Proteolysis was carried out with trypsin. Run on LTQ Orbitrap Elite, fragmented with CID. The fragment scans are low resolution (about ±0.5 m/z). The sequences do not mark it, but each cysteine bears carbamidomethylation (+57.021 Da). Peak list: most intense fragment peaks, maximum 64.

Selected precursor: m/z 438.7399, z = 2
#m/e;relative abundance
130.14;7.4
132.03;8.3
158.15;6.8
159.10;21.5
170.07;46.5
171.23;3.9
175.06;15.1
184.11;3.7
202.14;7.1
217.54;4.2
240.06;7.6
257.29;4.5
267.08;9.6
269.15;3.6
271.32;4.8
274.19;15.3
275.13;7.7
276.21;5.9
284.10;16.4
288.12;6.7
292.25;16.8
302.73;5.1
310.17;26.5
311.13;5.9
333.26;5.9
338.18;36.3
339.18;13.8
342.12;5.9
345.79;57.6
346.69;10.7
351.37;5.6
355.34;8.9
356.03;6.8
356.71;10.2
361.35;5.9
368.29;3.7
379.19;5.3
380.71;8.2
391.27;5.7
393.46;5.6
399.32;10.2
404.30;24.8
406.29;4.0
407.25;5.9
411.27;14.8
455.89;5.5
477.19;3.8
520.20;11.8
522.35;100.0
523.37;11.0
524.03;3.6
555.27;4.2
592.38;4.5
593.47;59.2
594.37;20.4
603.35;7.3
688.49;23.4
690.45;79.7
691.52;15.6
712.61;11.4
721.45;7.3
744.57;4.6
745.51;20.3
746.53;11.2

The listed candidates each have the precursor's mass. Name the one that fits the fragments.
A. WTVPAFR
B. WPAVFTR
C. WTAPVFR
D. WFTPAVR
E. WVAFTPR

Answer: B
Ion types: b and y; matched: 6 for A, 8 for B, 6 for C, 5 for D and 5 for E.

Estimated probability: 99%
Fragment annotation: y1 = 175.06, y4 = 522.35, y5 = 593.47, y6 = 690.45, y6++ = 345.79, b2 = 284.10, b3 = 355.34, y1-NH3 = 158.15, y3-NH3 = 406.29, y4 isotope = 523.37, y5 isotope = 594.37, y6 isotope = 691.52